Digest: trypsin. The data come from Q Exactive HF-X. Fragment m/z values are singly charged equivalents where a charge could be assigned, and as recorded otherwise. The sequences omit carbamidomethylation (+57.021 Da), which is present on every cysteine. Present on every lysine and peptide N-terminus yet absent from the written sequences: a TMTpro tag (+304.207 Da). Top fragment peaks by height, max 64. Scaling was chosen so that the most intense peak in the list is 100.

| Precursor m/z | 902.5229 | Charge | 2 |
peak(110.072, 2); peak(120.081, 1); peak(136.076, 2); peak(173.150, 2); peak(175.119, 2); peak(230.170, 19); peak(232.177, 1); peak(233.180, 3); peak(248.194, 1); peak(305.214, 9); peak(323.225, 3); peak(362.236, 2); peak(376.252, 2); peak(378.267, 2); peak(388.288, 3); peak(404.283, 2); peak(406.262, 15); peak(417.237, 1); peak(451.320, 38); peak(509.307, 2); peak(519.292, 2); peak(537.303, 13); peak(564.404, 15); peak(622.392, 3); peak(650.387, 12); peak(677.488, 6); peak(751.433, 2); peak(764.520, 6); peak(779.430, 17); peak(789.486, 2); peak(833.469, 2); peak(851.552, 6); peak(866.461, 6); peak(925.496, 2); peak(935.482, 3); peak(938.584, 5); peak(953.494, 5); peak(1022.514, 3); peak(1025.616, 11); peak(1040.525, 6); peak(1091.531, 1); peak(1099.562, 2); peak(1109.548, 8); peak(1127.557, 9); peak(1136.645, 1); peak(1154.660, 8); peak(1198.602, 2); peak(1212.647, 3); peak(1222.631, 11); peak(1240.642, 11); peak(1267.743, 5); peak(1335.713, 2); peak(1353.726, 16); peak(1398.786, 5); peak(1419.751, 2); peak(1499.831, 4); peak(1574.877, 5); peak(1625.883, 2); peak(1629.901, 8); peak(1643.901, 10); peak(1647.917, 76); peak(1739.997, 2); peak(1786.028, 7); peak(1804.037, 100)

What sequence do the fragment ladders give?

A precursor at m/z 902.5229 with charge 2+ means a neutral mass of 1803.031 Da.

With water plus a proton (19.018) as the starting point, the y ladder from the C-terminus reads:
y1 451.320: +432.302 = K(+304.21)
y2 564.404: +113.084 = L/I
y3 677.488: +113.084 = L/I
y4 764.520: +87.032 = S
y5 851.552: +87.032 = S
y6 938.584: +87.032 = S
y7 1025.616: +87.032 = S
y8 1154.660: +129.044 = E
y9 1267.743: +113.083 = L/I
y10 1398.786: +131.043 = M
Delta (MH+ - last y): 405.25 = T with the terminal +304.21

For the b series, read from the N-terminus and start from a proton (1.007):
b1 406.262: +405.255 = T with the terminal +304.21
b2 537.303: +131.041 = M
b3 650.387: +113.084 = L/I
b4 779.430: +129.043 = E
b5 866.461: +87.031 = S
b6 953.494: +87.033 = S
b7 1040.525: +87.031 = S
b8 1127.557: +87.032 = S
b9 1240.642: +113.085 = L/I
b10 1353.726: +113.084 = L/I
Delta mass, final b ion to full peptide (MH+ minus water): 432.30 = K(+304.21)

Answer: the peptide is TMLESSSSLIK, with calculated mass 1803.031 Da. The mass differences alone cannot distinguish L from I.

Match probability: 0.99
Peak identities: intact tag at 305.21 | a1 at 378.27 | b1 at 406.26 | y1 at 451.32 | a2 at 509.31 | b2-H2O at 519.29 | b2 at 537.30 | y2 at 564.40 | a3 at 622.39 | b3 at 650.39 | y3 at 677.49 | a4 at 751.43 | y4 at 764.52 | b4 at 779.43 | y5 at 851.55 | b5 at 866.46 | a6 at 925.50 | b6-H2O at 935.48 | y6 at 938.58 | b6 at 953.49 | b7-H2O at 1022.51 | y7 at 1025.62 | b7 at 1040.53 | a8 at 1099.56 | b8-H2O at 1109.55 | b8 at 1127.56 | y8-H2O at 1136.65 | y8 at 1154.66 | a9 at 1212.65 | b9-H2O at 1222.63 | b9 at 1240.64 | y9 at 1267.74 | b10-H2O at 1335.71 | b10 at 1353.73 | y10 at 1398.79 | p at 1804.04